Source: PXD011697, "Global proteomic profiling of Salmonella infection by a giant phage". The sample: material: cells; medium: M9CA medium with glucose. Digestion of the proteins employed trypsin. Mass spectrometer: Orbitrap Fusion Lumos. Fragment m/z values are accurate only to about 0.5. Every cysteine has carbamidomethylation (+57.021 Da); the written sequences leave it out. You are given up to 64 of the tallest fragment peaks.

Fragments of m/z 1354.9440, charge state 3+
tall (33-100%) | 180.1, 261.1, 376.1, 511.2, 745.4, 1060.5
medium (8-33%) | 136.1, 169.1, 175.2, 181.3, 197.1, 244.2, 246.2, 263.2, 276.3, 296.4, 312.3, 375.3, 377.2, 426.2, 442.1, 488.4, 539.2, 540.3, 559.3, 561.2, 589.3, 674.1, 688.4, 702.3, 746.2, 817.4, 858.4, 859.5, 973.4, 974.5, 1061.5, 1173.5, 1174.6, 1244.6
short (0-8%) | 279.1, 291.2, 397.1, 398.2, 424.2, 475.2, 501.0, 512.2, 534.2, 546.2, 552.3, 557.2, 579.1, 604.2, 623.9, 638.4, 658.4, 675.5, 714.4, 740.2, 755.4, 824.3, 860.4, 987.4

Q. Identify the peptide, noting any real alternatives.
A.
#1 IM(+15.99)DYYDTSLETAIDHDNCLEFQQALSDIGEALEAR	99%

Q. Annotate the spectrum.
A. imm(Y) at 136.1, y1 at 175.2, y2 at 246.2, b2 at 261.1, y3 at 375.3, b3 at 376.1, b3 isotope at 377.2, y4 at 488.4, a4 at 511.2, b4 at 539.2, y5 at 559.3, y6 at 688.4, b5 at 702.3, y7 at 745.4, y7 isotope at 746.2, b6 at 817.4, y8 at 858.4, y8 isotope at 859.5, y9 at 973.4, y9 isotope at 974.5, b8-H2O at 987.4, y10 at 1060.5, y10 isotope at 1061.5, y11 at 1173.5, y12 at 1244.6

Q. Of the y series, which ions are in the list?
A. y1, y2, y3, y4, y5, y6, y7, y8, y9, y10, y11 and y12.

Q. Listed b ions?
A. b2, b3, b4, b5 and b6.

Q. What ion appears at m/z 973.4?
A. The ion y9 accounts for m/z 973.4: the last 9 residues (DIGEALEAR), charge 1+.